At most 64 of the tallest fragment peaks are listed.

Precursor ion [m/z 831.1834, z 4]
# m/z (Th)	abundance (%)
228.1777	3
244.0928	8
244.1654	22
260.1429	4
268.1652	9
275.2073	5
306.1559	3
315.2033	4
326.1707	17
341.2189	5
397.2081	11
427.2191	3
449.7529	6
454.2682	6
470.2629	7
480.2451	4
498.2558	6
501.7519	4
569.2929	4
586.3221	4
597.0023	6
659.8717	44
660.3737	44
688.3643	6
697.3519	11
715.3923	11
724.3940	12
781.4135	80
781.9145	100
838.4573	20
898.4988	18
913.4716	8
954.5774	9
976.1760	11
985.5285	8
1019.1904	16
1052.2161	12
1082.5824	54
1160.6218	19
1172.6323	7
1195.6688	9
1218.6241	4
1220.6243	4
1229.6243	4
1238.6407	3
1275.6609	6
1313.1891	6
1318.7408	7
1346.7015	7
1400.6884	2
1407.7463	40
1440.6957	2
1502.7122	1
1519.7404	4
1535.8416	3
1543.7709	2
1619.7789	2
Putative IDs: {"APVETAQPAHPSPVSVSMKPDLPSPLSSQAAPK": "90%"}
PTMs: none
Molecular formula: C146H237N39O47S
Monoisotopic mass: 3320.7075 Da
Precursor error: -0.9 ppm
Explained intensity: 38%
Bonds covered: 15 of 32
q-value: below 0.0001
Source protein: Msx2-interacting protein (Spen, Q62504)
Species: Mus musculus
Order taken from the database: A1-V3, P8-H10, P11-M18, P20-D21, P25-L26, S27-A30, P32-K33
Annotation: 244.1654 = y2, 268.1652 = b3, 306.1559 = internal PAH, 315.2033 = y3, 326.1707 = internal PVE, 397.2081 = b4, 427.2191 = internal PVET, 449.7529 = y9²⁺, 454.2682 = internal KPDL, 470.2629 = a5, 480.2451 = b5-H2O, 498.2558 = b5, 501.7519 = b10²⁺, 569.2929 = b6, 688.3643 = y7, 697.3519 = b7, 898.4988 = y9, 985.5285 = y10, 1082.5824 = y11, 1160.6218 = y23²⁺, 1195.6688 = y12, 1220.6243 = y24-NH3²⁺, 1313.1891 = y26²⁺, 1407.7463 = y14, 1535.8416 = y15

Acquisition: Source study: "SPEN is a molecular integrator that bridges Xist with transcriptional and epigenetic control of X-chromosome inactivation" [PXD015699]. The sample was taken from Mus musculus. Sample conditions: material: nuclear extract; extract: GFP-trap immunoprecipitate. The peptides result from digestion with trypsin. Fragmentation by HCD; spectra measured on Q Exactive HF-X.